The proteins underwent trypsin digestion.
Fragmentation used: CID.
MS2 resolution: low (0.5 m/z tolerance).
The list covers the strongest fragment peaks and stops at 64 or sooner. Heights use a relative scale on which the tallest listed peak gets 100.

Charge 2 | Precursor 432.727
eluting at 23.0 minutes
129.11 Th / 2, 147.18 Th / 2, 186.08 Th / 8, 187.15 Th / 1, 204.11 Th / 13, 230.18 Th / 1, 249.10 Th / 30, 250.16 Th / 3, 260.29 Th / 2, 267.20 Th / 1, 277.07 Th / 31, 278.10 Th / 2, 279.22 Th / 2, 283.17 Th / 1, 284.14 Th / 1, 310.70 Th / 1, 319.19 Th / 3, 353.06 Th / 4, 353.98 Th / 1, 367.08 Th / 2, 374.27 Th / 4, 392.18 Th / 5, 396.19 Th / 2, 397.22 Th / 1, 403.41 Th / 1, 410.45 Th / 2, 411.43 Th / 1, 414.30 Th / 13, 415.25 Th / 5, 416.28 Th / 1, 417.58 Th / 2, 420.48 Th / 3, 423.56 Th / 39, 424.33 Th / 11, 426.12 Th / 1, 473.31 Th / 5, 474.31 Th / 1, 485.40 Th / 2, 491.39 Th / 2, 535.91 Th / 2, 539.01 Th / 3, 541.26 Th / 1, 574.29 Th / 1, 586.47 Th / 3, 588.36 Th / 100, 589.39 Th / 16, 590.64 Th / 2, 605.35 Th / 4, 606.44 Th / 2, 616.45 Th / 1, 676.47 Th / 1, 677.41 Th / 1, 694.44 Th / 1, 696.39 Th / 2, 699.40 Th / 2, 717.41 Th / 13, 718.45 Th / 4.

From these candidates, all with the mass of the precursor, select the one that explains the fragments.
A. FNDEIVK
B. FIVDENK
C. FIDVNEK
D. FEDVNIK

FEDVNIK, listed as D. Looking at matched b and y ions, we get 3 for A, 3 for B, 4 for C and 10 for D.

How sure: 99%
Ions assigned: 249.10 (a2), 277.07 (b2), 374.27 (y3), 392.18 (b3), 423.56 (precursor-18^2+), 588.36 (y5), 589.39 (y5 isotope), 605.35 (b5), 717.41 (y6)